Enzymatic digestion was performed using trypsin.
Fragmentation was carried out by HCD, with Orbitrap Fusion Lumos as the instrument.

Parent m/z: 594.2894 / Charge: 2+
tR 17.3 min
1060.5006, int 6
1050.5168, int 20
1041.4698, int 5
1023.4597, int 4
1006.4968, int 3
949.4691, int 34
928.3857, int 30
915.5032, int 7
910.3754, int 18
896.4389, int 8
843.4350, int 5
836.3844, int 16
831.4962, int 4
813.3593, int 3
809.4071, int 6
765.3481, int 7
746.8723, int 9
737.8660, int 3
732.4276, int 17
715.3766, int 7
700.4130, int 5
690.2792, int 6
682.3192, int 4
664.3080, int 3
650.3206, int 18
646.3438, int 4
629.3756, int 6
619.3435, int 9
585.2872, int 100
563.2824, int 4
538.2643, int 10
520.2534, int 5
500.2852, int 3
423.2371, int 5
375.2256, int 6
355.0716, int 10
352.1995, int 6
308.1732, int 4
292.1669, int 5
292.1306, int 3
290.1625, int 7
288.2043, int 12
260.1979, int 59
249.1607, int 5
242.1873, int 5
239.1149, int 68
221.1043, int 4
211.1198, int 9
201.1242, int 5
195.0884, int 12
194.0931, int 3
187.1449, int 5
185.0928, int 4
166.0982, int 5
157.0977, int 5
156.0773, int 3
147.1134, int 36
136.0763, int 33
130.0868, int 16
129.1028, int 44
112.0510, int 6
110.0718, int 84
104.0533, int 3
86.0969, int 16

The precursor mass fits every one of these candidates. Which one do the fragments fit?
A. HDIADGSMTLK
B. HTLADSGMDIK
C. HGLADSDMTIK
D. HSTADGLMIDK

B, sequence HTLADSGMDIK.

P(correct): 99%
Identified fragments:
86.0969	immonium L/I
104.0533	immonium M
110.0718	immonium H
129.1028	y1-18
130.0868	y1-17
147.1134	y1
211.1198	a2
221.1043	b2-18
239.1149	b2
242.1873	y2-18
260.1979	y2
352.1995	b3
375.2256	y3
423.2371	b4
520.2534	b5-18
538.2643	b5
563.2824	y5
585.2872	parent-18^2+
650.3206	y6
664.3080	b7-18
682.3192	b7
765.3481	y7
813.3593	b8
836.3844	y8
910.3754	b9-18
928.3857	b9
949.4691	y9
1023.4597	b10-18
1041.4698	b10
1050.5168	y10